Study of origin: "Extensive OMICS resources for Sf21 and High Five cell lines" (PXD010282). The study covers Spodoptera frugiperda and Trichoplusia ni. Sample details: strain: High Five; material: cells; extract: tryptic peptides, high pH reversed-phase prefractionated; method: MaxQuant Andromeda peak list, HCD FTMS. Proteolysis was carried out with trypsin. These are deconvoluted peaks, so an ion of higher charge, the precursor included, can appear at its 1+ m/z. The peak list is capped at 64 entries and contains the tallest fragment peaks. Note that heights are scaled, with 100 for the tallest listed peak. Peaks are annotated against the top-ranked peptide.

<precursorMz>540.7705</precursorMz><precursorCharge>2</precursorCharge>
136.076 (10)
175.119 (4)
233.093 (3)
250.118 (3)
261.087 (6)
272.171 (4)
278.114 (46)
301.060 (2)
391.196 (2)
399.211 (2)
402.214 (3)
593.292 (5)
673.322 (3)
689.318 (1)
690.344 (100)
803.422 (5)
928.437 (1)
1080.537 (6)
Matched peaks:
ion	m/z
y1 +R	175.119
y3 +SH	399.211
y5 +GH	593.292
y6 +P	690.344
y7 +I	803.422
y7++	402.214
b2 +YN	278.114
b3 +I	391.196
y6-NH3	673.322
b2-NH3	261.087
a2	250.118
prec	1080.537
imm Y	136.076
Top candidate: YNIPGHSHR - 0.99
Mods: none; Calculated mass: 1079.5261 Da; Cleavages seen: 5 of 8; From protein: Fatty acid synthase (LOC113498344, A0A7E5W0P0); Residues the ladder does not order: Y1-N2, G5-H6, S7-H8